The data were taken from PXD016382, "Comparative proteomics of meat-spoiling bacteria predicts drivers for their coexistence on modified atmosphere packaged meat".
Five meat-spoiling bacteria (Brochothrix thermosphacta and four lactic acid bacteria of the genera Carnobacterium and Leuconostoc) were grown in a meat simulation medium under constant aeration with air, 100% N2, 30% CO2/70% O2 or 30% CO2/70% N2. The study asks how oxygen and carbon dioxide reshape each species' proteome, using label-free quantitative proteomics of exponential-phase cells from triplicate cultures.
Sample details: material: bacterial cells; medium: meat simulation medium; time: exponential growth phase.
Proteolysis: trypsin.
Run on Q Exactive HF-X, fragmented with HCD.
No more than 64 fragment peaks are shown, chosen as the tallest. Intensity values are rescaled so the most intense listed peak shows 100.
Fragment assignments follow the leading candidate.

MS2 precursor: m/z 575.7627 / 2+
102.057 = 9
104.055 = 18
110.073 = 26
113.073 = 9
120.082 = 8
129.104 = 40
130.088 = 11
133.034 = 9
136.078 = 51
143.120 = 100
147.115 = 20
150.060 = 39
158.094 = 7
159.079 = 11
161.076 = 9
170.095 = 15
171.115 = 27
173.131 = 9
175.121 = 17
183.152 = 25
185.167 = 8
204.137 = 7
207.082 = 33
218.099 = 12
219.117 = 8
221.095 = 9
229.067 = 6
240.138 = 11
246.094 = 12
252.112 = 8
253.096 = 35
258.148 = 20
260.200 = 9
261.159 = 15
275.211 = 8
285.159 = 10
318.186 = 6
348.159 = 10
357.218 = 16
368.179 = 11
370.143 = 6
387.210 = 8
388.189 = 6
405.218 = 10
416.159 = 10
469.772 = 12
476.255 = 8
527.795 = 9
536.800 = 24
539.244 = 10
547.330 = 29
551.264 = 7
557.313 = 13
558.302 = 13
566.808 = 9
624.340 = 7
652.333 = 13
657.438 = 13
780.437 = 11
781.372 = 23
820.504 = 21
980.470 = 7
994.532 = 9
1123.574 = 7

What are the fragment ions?
y1 +M (150.060); y2 +G (207.082); y3 +Y (370.143); b3 +MVH (368.179); b5 +NG (539.244); b6 +I (652.333); b7 +E (781.372); a6 (624.340); int(NGI) (285.159); imm E (102.057); imm M (104.055); imm H (110.073); imm Y (136.078)

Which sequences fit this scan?
MVHNGIEYGM - 0.99

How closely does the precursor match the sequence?
Using the theoretical m/z of 575.7546, one obtains an error of +14.0 ppm.

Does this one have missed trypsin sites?
None were missed.